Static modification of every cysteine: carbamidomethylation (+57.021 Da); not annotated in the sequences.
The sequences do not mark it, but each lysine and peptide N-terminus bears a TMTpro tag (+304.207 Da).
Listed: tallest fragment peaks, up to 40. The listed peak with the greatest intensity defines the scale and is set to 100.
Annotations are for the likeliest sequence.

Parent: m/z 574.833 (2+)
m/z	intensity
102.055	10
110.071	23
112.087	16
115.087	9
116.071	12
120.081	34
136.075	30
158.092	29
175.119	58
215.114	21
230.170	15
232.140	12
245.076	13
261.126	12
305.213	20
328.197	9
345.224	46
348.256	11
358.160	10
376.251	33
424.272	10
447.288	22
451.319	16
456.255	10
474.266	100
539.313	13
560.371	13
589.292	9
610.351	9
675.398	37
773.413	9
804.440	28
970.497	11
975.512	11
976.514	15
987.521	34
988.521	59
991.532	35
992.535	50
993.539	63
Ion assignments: 175.119 -> y1, 232.140 -> y2, 345.224 -> y3, 474.266 -> y4, 589.292 -> y5, 773.413 -> y7, 376.251 -> b1, 447.288 -> b2, 560.371 -> b3, 675.398 -> b4, 804.440 -> b5, 158.092 -> y1-NH3, 215.114 -> y2-NH3, 328.197 -> y3-NH3, 456.255 -> y4-H2O, 348.256 -> a1, 245.076 -> internal DE, 358.160 -> internal LDE, 102.055 -> imm. E, 112.087 -> imm. R-NH3, 305.213 -> intact tag
Matches:
  AALDELGR (secure, 99%)
Mods: only the fixed ones; Elemental formula: C43[13C]7H86N12[15N]2O16; Explained intensity: 53%; Bonds covered: 7 of 7; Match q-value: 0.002; Taxon: Homo sapiens; Precursor neutral mass: 1147.651 Da; Order not fixed by the main ion series: none

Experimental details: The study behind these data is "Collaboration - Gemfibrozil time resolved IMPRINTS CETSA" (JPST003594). The biological source of the sample is Homo sapiens. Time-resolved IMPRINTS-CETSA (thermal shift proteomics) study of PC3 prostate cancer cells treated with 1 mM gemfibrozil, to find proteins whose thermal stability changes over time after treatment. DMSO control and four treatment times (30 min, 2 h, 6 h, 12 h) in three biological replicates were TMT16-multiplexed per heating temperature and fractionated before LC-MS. Sample conditions: strain: PC3; fraction: 5. Peptides were generated by digestion with trypsin. Acquisition details: instrument Q Exactive, fragmentation HCD.